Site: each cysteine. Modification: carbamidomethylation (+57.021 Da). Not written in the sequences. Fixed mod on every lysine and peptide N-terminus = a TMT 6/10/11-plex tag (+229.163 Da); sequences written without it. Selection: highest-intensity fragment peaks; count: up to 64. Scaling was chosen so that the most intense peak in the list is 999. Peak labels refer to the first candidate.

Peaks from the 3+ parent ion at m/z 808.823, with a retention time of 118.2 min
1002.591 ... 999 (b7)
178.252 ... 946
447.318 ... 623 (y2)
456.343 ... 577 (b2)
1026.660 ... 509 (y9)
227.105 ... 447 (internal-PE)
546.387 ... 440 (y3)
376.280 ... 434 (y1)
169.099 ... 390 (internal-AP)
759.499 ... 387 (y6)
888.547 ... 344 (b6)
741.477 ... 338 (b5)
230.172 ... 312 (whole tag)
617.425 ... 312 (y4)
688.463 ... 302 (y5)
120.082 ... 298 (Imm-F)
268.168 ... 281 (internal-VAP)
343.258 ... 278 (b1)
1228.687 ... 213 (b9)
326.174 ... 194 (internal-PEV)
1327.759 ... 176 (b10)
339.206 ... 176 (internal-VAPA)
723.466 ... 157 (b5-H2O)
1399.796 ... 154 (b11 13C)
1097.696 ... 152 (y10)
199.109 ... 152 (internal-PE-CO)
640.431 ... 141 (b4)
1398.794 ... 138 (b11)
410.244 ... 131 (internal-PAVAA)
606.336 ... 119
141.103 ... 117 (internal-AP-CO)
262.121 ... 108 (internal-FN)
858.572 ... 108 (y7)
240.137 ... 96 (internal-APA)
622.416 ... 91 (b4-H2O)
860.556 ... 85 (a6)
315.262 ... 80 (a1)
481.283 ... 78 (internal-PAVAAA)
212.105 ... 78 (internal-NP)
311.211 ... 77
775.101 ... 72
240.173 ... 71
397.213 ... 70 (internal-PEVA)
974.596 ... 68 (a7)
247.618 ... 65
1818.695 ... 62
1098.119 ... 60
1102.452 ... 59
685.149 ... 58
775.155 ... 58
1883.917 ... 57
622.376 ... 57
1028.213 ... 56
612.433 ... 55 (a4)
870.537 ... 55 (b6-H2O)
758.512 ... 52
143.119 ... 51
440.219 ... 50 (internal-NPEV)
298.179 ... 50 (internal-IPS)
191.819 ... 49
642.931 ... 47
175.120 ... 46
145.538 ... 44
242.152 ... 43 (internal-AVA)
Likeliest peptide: IIPSTFNPEVAPAVAAAVAK - 0.99
Elemental formula: C107[13C]8H188N24[15N]2O30
Theoretical neutral mass: 2423.4194 Da
Share of listed intensity explained: 83%
Bonds covered: 16 of 19
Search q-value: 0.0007
Source protein: Malate dehydrogenase (Oxaloacetate-decarboxylating) (NADP(+)) (Dhaf_3085, B8G047)
Location: 369-388
Termini: one end was not made by the enzyme

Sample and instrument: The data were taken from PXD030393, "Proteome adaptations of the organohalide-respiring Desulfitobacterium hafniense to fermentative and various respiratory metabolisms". Sample origin: Desulfitobacterium hafniense DCB-2. Recorded for this sample: strain: DCB-2; material: cells; extract: OFF-Gel peptide fraction; fraction: 07. Proteolysis: trypsin. Spectra from Orbitrap Fusion Lumos, fragmentation method HCD.